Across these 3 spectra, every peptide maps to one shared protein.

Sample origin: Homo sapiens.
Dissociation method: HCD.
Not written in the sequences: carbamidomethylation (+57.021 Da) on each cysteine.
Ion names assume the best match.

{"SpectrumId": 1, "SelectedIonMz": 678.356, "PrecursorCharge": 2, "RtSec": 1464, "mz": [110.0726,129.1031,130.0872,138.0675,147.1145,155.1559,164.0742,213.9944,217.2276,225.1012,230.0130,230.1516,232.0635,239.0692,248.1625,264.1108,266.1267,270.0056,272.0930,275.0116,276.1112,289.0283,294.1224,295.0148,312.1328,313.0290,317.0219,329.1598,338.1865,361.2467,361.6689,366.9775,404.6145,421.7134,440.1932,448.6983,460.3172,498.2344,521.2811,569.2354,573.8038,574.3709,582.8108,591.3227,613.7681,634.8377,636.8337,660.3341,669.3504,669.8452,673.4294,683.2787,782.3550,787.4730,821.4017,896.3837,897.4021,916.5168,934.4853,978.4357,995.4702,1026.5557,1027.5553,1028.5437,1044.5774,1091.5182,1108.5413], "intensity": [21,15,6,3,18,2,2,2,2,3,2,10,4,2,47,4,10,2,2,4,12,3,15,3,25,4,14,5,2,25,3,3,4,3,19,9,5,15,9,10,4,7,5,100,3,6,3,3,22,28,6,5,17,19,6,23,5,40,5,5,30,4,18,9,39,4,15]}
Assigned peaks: y10++ = 591.3227, y2 = 248.1625, y8 = 916.5168, y9 = 1044.5774, b9 = 995.4702, parent-NH3++ = 669.8452, y3 = 361.2467, b3 = 312.1328, parent-H2O++ = 669.3504, immonium H = 110.0726, b4 = 440.1932, y7 = 787.4730, y1 = 147.1145, y9-NH3 = 1027.5553, b7 = 782.3550, y1-H2O = 129.1031, b9++ = 498.2344, b10 = 1108.5413, b3-H2O = 294.1224, y2-H2O = 230.1516, internal HQ = 266.1267, b5 = 569.2354, b8++ = 448.6983, y1-NH3 = 130.0872, y6 = 673.4294, y11++ = 634.8377, b6 = 683.2787, y4 = 460.3172, b9-NH3 = 978.4357, y10-NH3++ = 582.8108, b10-NH3 = 1091.5182, internal SH = 225.1012
Best candidate: SSHQENVNVLTK [99%]

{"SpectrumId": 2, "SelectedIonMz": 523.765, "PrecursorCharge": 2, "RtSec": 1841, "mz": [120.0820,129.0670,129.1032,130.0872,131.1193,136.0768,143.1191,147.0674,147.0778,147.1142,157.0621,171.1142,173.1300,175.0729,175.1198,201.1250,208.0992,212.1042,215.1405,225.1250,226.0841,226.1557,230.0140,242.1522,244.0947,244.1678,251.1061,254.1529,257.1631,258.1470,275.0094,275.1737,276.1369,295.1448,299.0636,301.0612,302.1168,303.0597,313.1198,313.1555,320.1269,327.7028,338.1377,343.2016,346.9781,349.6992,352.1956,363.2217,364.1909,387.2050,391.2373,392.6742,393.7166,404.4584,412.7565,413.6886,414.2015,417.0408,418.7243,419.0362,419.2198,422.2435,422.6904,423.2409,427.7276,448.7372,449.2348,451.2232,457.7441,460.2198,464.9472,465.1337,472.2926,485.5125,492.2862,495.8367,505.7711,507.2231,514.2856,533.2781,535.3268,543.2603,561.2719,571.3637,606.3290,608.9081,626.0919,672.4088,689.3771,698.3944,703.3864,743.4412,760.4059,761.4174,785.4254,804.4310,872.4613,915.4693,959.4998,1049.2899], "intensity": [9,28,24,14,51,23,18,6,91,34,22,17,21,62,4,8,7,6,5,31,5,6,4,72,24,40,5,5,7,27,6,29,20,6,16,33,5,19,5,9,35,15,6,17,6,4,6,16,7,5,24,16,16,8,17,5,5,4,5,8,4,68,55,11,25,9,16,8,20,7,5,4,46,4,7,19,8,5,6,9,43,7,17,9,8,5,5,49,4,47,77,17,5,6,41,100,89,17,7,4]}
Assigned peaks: a2 = 147.0778, y7 = 872.4613, y3 = 422.2435, b2 = 175.0729, y5 = 698.3944, y4 = 535.3268, y6 = 785.4254, internal SSY-H2O = 320.1269, y1 = 147.1142, y2 = 275.1737, y2-NH3 = 258.1470, y7-H2O++ = 427.7276, y1-H2O = 129.1032, b3-H2O = 244.0947, immonium Y = 136.0768, b2-H2O = 157.0621, y1-NH3 = 130.0872, immonium F = 120.0820, internal SSYI = 451.2232, internal SYI = 364.1909, y8 = 959.4998, y2-H2O = 257.1631, internal SSY = 338.1377, y5++ = 349.6992
Best candidate: SSSSYIFQK [99%]

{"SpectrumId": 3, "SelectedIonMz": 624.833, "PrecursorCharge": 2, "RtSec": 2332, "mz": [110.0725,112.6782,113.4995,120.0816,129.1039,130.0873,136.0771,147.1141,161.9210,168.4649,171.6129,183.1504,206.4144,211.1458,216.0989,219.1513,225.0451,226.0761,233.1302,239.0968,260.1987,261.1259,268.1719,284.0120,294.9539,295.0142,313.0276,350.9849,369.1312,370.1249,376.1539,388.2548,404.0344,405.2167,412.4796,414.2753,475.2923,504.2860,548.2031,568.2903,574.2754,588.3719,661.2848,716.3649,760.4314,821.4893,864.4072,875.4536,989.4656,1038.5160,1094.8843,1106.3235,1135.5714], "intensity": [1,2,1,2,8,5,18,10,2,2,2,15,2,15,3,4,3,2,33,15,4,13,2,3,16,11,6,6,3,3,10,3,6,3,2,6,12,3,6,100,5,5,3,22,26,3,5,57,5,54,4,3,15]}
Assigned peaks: y10++ = 568.2903, y8 = 875.4536, y9 = 1038.5160, internal PY-CO = 233.1302, y7 = 760.4314, immonium Y = 136.0771, y10 = 1135.5714, b2 = 211.1458, a2 = 183.1504, internal PY = 261.1259, y4 = 475.2923, internal PYD = 376.1539, y1 = 147.1141, y1-H2O = 129.1039, internal PYDGD = 548.2031, y1-NH3 = 130.0873, b9 = 989.4656, y5 = 588.3719, y2 = 260.1987, b6 = 661.2848, y3 = 388.2548, internal SQ = 216.0989
Best candidate: LPYDGDLSQIK [99%]

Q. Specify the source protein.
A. Protein AKNAD1 (AKNAD1, Q5T1N1).

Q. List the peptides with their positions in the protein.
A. LPYDGDLSQIK (17-27), SSHQENVNVLTK (206-217), SSSSYIFQK (365-373).

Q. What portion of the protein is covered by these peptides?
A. 4% of the sequence (32 out of 836 residues).